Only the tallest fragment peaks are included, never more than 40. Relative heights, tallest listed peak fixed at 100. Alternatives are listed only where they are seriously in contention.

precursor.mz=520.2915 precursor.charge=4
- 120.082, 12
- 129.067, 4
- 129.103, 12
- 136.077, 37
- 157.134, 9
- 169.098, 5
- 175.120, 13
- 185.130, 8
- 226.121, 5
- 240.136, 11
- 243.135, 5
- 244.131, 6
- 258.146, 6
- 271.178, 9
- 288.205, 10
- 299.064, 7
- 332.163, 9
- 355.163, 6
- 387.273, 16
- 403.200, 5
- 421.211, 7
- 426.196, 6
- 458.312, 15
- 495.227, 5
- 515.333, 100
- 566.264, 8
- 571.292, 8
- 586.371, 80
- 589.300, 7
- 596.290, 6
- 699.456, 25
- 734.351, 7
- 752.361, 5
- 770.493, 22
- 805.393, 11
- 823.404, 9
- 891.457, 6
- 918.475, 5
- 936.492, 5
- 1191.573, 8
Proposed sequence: EKPAYYALEGSVAIAGAVIR
Match confidence: near certain, 99%
Close rivals: none close
Theoretical neutral mass: 2077.1208 Da | Bonds covered: 13 of 19 | Organism: Homo sapiens | Neutral mass: 2077.137 Da | Order not fixed by the main ion series: E1-K2, P3-Y5, E9-V12
Ions assigned:
- y5, 515.333
- y6, 586.371
- imm(Y), 136.077
- y7, 699.456
- y8, 770.493
- y3, 387.273
- y4, 458.312
- y1, 175.120
- b7-H2O, 805.393
- b2-H2O, 240.136
- y2, 288.205
- b7, 823.404
- y2-NH3, 271.178
- int(PAY), 332.163
- int(AL-CO), 157.134
- int(AL), 185.130
- b5-H2O, 571.292
- int(PAYYA), 566.264
- b11-H2O, 1191.573
- b5, 589.300
- b6-H2O, 734.351
- int(GSV), 244.131
- b2, 258.146
- b11-H2O 2+, 596.290
- b7-H2O 2+, 403.200
- b6, 752.361
- b3-H2O 2+, 169.098
- int(GSV-H2O), 226.121
- int(LE), 243.135
- int(PAYY), 495.227
- b8, 936.492
- b8-H2O, 918.475
- int(AG), 129.067

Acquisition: Sampled organism(s): Homo sapiens. The digestion used trypsin. Fragmentation | HCD.